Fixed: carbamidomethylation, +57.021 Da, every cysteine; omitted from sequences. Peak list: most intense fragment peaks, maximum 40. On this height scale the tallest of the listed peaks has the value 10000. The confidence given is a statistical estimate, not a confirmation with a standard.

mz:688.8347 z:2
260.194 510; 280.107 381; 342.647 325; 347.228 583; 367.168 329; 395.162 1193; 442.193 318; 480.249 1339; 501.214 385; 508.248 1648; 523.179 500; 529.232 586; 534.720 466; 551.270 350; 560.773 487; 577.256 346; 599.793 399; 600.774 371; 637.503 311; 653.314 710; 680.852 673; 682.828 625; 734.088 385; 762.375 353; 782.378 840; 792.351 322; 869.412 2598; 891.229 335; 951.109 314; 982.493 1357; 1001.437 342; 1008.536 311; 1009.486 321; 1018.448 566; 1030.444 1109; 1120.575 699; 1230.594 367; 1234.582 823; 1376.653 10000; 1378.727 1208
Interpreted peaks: 260.194 = y2+ | 347.228 = y3+ | 782.378 = y6+ | 869.412 = y7+ | 982.493 = y8+ | 1234.582 = y10+ | 653.314 = y11++ | 395.162 = b4+ | 508.248 = b5+ | 442.193 = b8++ | 1030.444 = b9+ | 551.270 = y9-H2O++ | 367.168 = a4+ | 1376.653 = parent+
ID: AADHISQCFSLK
Est. probability: 0.99
Chemical formula: C59H93N17O19S; Share of listed intensity explained: 64%; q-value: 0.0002; Protein match: Protein SPMIP7 (Spmip7, Q5NC83); Position in protein: 271-282; Species: Mus musculus

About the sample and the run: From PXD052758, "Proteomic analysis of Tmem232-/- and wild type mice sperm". Sample species: Mus musculus. Sample details: material: sperm from caudal epididymis; time: 8 weeks old; multiplexed genotypes: Tmem232 knockout and wild type. Protein digestion was performed with trypsin. MS used: timsTOF Pro. Peaks come from MaxQuant's processed lists, in which most multiply charged fragments are given as 1+.